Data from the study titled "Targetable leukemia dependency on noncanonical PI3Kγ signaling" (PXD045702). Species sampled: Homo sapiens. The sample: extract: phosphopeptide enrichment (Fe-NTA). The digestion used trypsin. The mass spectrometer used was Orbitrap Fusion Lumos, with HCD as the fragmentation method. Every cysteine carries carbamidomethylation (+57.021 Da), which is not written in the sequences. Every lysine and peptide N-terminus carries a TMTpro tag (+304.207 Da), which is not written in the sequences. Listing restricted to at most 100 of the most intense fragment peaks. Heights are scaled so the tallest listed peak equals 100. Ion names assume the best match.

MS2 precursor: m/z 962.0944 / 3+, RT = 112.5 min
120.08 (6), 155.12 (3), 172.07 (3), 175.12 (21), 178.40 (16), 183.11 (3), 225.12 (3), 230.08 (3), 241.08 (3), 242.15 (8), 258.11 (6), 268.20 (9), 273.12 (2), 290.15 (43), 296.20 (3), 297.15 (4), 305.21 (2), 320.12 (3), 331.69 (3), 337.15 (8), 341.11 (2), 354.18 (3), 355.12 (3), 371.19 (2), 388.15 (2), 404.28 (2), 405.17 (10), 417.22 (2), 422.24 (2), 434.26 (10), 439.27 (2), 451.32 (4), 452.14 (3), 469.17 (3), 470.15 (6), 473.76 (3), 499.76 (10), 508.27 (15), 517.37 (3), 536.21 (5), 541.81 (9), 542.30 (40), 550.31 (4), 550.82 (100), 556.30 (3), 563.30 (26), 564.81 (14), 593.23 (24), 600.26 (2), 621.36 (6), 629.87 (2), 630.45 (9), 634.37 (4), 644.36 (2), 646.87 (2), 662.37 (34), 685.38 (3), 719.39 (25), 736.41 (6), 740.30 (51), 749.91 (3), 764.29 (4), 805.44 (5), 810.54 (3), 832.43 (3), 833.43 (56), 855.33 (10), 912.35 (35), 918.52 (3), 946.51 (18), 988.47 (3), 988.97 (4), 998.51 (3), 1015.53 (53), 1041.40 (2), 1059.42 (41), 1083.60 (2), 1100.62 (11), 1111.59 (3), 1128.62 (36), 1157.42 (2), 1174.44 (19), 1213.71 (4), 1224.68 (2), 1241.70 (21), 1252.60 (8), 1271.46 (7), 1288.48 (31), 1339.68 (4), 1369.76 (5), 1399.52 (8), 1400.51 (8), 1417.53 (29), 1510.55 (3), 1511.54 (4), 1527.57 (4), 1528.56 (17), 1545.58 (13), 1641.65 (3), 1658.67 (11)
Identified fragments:
y1 175.12
y2 290.15
y3 405.17
y4 536.21
y5 593.23
y6 740.30
y7 855.33
y8 912.35
y9 1059.42
y10 1174.44
y11 1288.48
y12 1417.53
y13 1545.58
y14 1658.67
b1 434.26
b2 563.30
b3 662.37
b4 719.39
b5 833.43
b6 946.51
b9 1339.68
y2-17 273.12
y3-17 388.15
y9-18 1041.40
y10-17 1157.42
y11-17 1271.46
y12-18 1399.52
y12-17 1400.51
y13-18 1527.57
y13-17 1528.56
y13-18^2 764.29
y14-17 1641.65
b3-18 644.36
b7-98 1015.53
b8-98 1128.62
b9-98 1241.70
b10-98 1369.76
a3 634.37
a5 805.44
a6 918.52
internal GN 172.07
internal ND 230.08
internal LQ 242.15
internal QE 258.11
internal DFG 320.12
internal LQE 371.19
F immonium 120.08
whole tag 305.21
Proposed sequence: EEVGNIS(+79.97)ILQENDFGDFGMDDR - near certain, 99%
Chemical formula: C113[13C]7H184N29[15N]2O47PS
Theoretical neutral mass: 2883.2595 Da
Cleavages seen: 20 of 21
Protein match: Double-strand-break repair protein rad21 homolog (RAD21, O60216)
Residues the ladder does not order: S7-I8